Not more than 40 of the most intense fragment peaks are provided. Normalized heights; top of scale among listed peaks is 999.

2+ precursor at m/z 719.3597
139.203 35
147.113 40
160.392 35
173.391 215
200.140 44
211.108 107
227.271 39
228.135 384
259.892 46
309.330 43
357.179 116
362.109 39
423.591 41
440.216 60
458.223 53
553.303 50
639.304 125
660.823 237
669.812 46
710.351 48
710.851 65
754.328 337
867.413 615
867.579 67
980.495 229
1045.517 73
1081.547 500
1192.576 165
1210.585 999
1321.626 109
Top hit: VQQ(deam)TILDSEEFK
Certainty: secure, 99%
Formula: C63H100N14O24 | Calculated monoisotopic mass: 1436.7035 Da | Share of listed intensity explained: 86% | Bonds covered: 7 of 11 | Source protein: site-specific DNA-methyltransferase (adenine-specific) (hsdM, A0A0D8FU30) | Position in protein: 494-505
Ion assignments: 1210.585 = y10; 867.413 = y7; 1081.547 = y9; 228.135 = b2; 754.328 = y6; 660.823 = y11-H2O++; 980.495 = y8; 1192.576 = y10-H2O; 639.304 = y5; 357.179 = b3; 1321.626 = y11-NH3; 211.108 = b2-NH3; 710.851 = precursor-NH3++; 440.216 = b4-H2O; 458.223 = b4; 553.303 = b5-H2O; 710.351 = precursor-H2O++; 200.140 = a2; 147.113 = y1

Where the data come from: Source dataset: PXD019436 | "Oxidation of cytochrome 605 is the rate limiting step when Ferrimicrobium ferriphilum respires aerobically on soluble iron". Sample organism: Ferrimicrobium acidiphilum DSM 19497. Conditions of this sample: run type: fraction series; strain: DSM 19497; material: cells; fraction: basic reverse phase fraction 04. Proteins were digested with trypsin. Fragmentation by HCD; spectra measured on Orbitrap Fusion.